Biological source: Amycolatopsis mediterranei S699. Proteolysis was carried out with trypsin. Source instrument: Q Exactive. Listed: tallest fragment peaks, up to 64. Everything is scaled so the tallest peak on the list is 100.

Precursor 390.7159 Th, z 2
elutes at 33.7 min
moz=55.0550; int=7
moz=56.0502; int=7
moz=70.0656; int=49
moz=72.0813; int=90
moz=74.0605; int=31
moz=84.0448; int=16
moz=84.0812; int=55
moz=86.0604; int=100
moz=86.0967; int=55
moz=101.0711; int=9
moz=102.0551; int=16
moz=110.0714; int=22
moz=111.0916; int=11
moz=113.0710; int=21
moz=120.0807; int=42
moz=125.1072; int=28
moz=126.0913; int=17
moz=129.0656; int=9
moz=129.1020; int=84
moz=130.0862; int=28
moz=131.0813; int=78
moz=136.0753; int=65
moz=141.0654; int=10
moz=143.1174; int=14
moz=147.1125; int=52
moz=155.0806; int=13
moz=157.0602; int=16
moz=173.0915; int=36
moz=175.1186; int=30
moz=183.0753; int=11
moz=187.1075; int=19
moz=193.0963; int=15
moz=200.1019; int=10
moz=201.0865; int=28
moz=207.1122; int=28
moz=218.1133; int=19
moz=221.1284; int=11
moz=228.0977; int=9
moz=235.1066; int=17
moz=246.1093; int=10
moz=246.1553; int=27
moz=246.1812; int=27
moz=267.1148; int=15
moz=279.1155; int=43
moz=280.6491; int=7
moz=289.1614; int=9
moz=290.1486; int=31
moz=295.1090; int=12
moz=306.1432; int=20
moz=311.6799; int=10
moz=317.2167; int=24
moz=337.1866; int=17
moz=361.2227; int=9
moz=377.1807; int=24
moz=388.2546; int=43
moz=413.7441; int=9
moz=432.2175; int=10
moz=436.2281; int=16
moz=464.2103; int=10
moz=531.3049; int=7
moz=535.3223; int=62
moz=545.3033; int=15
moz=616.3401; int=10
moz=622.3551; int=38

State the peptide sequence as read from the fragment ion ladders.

For precursor m/z 390.7159 and charge 2+: neutral mass 779.417 Da.

y series read C-terminus first; origin at water plus a proton (19.018):
y1 147.1125: +128.0947 = K
y2 246.1812: +99.0687 = V
y3 317.2167: +71.0355 = A
y4 388.2546: +71.0379 = A
y5 535.3223: +147.0677 = F
y6 622.3551: +87.0328 = S
Mass difference, last y ion to MH+: 158.07 = T with the terminal +57.02

b ladder, starting at 1.007 for a proton, read from the N-terminus:
b2 246.1093: +245.1020 = a gap that could be M + N
b4 464.2103: +218.1010 = a gap that could be A + F
(MH+ - H2O) less the final b ion: 298.20 = a gap that this step does not resolve

The spectrum matches (+57.02)-TSFAAVK, whose calculated mass is 779.418 Da.

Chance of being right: 0.85
Marked peaks:
m/z 72.08: immonium V
m/z 74.06: immonium T
m/z 84.08: immonium K-NH3
m/z 120.08: immonium F
m/z 129.10: y(1)-H2O
m/z 130.09: y(1)-NH3
m/z 131.08: a(1)
m/z 147.11: y(1)
m/z 218.11: a(2)
m/z 228.10: b(2)-H2O
m/z 246.11: b(2)
m/z 246.18: y(2)
m/z 290.15: internal FAA
m/z 306.14: internal SFA
m/z 311.68: y(6)^2
m/z 317.22: y(3)
m/z 377.18: internal SFAA
m/z 388.25: y(4)
m/z 464.21: b(4)
m/z 535.32: y(5)
m/z 622.36: y(6)